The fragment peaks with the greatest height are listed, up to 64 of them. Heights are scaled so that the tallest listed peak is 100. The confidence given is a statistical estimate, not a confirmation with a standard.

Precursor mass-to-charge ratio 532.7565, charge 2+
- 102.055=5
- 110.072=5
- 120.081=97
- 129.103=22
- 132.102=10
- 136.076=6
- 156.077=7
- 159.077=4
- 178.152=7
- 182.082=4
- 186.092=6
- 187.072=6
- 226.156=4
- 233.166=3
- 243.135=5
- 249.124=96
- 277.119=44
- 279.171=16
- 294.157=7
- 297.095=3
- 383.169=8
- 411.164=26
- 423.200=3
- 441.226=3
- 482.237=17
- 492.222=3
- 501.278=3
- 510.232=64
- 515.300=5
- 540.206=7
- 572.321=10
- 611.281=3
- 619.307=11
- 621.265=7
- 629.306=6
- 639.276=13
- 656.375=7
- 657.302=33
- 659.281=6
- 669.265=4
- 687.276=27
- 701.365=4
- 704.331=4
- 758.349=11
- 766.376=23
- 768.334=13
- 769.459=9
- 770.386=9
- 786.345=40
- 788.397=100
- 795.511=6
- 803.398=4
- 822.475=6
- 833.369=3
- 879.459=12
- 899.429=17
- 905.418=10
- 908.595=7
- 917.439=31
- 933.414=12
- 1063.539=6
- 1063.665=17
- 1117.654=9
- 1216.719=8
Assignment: FESEGHVFI
Chance of being right: 99%
Mods: none; Calculated mass: 1063.4975 Da; Error: +0.9 ppm; Explained intensity: 63%; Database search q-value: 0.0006; Protein match: Voltage-dependent calcium channel subunit alpha-2/delta-2 (CACNA2D2, Q9NY47); Measured neutral mass: 1063.498 Da; Stretches of unproven order: none
Marked peaks:
  102.055 imm(E)
  110.072 imm(H)
  120.081 imm(F)
  132.102 y1+
  159.077 int. EG-CO
  187.072 int. EG
  249.124 a2+
  277.119 b2+
  279.171 y2+
  294.157 int. GHV
  411.164 int. SEGH
  423.200 int. EGHV
  441.226 int. GHVF
  515.300 y4+
  572.321 y5+
  659.281 a6+
  669.265 b6-H2O+
  687.276 b6+
  701.365 y6+
  758.349 a7+
  768.334 b7-H2O+
  770.386 y7-H2O+
  786.345 b7+
  788.397 y7+
  899.429 y8-H2O+
  905.418 a8+
  917.439 y8+
  933.414 b8+

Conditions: Source organism: Homo sapiens. Sample conditions: strain: ECN90 beta-cell line; material: pancreatic beta cells; treatment: interferon-alpha; fraction: odd HPLC fractions pool. Protease treatment was omitted before the peptides were measured. Analysis was carried out on Q Exactive HF.